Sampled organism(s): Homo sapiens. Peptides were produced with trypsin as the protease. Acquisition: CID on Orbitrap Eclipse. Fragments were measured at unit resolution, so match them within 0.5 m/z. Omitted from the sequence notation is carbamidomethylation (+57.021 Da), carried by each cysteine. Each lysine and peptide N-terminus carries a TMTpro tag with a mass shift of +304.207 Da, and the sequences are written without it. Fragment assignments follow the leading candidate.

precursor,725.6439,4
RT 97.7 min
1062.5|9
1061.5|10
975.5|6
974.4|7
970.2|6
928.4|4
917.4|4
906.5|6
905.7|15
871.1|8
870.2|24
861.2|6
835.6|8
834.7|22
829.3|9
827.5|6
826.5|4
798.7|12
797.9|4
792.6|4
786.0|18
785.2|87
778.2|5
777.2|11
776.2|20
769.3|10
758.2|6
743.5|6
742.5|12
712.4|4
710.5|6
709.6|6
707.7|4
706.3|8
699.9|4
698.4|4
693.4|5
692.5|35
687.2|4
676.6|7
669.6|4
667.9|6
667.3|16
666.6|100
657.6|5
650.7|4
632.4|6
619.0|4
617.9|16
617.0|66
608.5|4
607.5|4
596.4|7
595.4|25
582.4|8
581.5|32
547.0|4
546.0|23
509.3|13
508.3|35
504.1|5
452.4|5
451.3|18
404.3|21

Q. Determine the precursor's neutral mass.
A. Neutral mass = 4 × (m/z − 1.00728) = 2898.546 Da.

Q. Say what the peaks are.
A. 404.3 b1+; 451.3 y1+; 452.4 y1+ M+1; 508.3 y2+; 509.3 y2+ M+1; 546.0 b8++; 581.5 b9++; 595.4 y3+; 596.4 y3+ M+1; 617.0 b10++; 632.4 b3+; 666.6 b11++; 742.5 y4+; 743.5 y4+ M+1; 785.2 y11++; 834.7 y12++; 870.2 y13++; 905.7 y14++; 970.2 y15++

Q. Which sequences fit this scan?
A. VPMGSGQEAAVPVTWTEIFSGK
Match confidence: firm

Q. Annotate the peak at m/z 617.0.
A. The peak at m/z 617.0 comes from b10++, that is, the first 10 residues (VPMGSGQEAA), charge 2+.

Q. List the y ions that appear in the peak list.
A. y1, y2, y3, y4, y11, y12, y13, y14 and y15.